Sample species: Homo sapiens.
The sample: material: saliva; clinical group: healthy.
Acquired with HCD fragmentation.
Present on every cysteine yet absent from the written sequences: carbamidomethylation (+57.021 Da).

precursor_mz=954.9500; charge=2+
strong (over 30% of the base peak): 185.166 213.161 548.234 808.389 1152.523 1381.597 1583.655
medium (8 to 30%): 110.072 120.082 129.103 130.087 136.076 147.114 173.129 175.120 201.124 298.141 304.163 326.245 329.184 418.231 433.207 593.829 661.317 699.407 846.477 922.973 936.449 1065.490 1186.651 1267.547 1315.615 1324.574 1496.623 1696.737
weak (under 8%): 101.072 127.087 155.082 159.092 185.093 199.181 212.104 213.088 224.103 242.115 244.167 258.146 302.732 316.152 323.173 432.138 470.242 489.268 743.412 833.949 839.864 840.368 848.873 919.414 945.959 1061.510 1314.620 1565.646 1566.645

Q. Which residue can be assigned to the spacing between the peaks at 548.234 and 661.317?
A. The gap equals 113.083 and corresponds to leucine or isoleucine (L/I), which has a residue mass of 113.084.

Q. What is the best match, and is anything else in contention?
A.
* LVISDGGDSEQFIDEER: 85%
* LVISDGGDSEQFLDEER: 15%

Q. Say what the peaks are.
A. y1 (175.12), y2 (304.16), y3 (433.21), y4 (548.23), y5 (661.32), y6 (808.39), y7 (936.45), y8 (1065.49), y9 (1152.52), y10 (1267.55), y11 (1324.57), y12 (1381.60), y13 (1496.62), y14 (1583.66), y15 (1696.74), y15 2+ (848.87), b2 (213.16), b3 (326.25), y7-NH3 (919.41), y14-H2O (1565.65), y15-H2O 2+ (839.86), y15-NH3 2+ (840.37), a2 (185.17), int. IS-CO (173.13), int. IS (201.12), int. ISD-H2O (298.14), int. ISD (316.15), Imm-Q (101.07), Imm-F (120.08), y14-H2O M+1 (1566.65)

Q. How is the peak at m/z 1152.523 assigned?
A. m/z 1152.523, ion y9, the last 9 residues (SEQFIDEER), charge 1+.

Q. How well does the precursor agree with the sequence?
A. The mass error is +5.5 ppm, as the calculated m/z is 954.9447.

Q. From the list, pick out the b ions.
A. b2 and b3.

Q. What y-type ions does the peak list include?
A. y1, y2, y3, y4, y5, y6, y7, y8, y9, y10, y11, y12, y13, y14 and y15.